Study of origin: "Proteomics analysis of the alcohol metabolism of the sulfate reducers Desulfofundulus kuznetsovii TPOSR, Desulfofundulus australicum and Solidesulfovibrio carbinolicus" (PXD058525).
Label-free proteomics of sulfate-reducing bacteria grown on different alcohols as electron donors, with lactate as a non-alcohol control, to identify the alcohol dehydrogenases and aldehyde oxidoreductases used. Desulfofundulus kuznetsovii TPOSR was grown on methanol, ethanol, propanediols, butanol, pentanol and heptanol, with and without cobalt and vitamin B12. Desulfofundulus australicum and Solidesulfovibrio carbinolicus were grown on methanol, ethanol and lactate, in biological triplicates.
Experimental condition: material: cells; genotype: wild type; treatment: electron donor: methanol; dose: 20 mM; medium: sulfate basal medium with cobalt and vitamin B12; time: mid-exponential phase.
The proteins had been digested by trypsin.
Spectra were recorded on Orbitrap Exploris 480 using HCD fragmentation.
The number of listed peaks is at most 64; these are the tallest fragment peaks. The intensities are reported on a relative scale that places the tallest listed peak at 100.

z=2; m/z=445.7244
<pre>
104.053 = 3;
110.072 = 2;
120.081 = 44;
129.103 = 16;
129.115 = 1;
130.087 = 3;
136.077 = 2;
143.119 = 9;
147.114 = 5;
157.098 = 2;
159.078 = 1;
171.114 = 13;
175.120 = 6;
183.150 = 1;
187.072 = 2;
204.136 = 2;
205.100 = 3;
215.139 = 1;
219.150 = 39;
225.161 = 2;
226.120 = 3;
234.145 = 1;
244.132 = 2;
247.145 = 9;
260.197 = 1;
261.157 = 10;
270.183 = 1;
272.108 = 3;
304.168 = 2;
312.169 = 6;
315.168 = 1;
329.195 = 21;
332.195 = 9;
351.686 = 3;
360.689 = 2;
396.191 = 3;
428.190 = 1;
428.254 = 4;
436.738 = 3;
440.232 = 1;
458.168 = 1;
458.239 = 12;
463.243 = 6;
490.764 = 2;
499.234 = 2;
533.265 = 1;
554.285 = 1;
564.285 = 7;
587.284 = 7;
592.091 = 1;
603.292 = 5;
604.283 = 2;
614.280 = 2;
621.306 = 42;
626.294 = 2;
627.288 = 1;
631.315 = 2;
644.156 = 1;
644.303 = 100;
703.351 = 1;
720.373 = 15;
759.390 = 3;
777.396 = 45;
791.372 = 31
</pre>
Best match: VFGEEPGR (very high, 99%)
PTMs: none
Elemental formula: C39H59N11O13
Error: +5.5 ppm
Matched intensity: 54%
Bonds covered: 6 of 7
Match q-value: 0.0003
Protein match: Metal ABC transporter ATP-binding protein (C3Y92_12425, A0A4P6HLV0)
Order not fixed by the main ion series: P6-G7
Interpreted peaks:
175.12,y1
329.20,y3
458.24,y4
587.28,y5
644.30,y6
791.37,y7
396.19,y7(2+)
247.15,b2
304.17,b3
312.17,y3-NH3
440.23,y4-H2O
626.29,y6-H2O
219.15,a2
159.08,internal GE-CO
187.07,internal GE
205.10,internal FG
120.08,imm(F)
129.12,imm(R)
Further peaks fit a co-eluting peptide: LGVGTMANK [z=2] - y1 147.11, b2 171.11, y2 261.16, b3 270.18, y3 332.20, b5 428.25, y5 564.29, y6 621.31, y7 720.37, y8 777.40